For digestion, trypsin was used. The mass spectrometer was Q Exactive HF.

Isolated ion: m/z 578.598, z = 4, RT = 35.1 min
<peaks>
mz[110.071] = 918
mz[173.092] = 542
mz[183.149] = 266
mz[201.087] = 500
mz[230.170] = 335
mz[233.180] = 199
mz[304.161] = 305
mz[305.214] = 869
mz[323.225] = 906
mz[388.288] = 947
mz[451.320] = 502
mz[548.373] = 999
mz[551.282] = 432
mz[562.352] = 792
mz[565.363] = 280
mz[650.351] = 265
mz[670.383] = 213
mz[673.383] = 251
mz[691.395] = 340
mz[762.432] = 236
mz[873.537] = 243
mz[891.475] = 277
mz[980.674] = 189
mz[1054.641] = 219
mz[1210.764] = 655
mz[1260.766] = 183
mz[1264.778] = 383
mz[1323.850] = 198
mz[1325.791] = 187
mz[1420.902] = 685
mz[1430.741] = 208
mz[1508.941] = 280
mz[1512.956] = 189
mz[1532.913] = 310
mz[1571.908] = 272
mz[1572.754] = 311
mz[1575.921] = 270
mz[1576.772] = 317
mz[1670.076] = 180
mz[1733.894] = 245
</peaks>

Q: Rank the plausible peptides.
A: AEEK(tmtpro)EPLTEK(tmtpro)PK(tmtpro)
P(correct): 0.99
Runners-up: nothing close

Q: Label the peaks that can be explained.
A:
173.09	a2
201.09	b2
305.21	tag ion
451.32	y1
548.37	y2
673.38	internal EEK(tmtpro)-H2O
691.40	internal EEK(tmtpro)
762.43	b4
873.54	internal PLTEK(tmtpro)
891.48	b5
980.67	y3
1210.76	y5
1323.85	y6
1420.90	y7
1532.91	y8-NH3

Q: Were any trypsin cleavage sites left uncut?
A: The chain stayed uncut after K4, which makes 1.

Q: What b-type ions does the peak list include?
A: b2, b4 and b5.

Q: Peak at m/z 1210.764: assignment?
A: That's y5 at m/z 1210.764, in other words the last 5 residues (TEKPK), charge 1+.

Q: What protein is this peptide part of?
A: Neurofilament heavy polypeptide (Nefh, P16884), residues 924 to 935.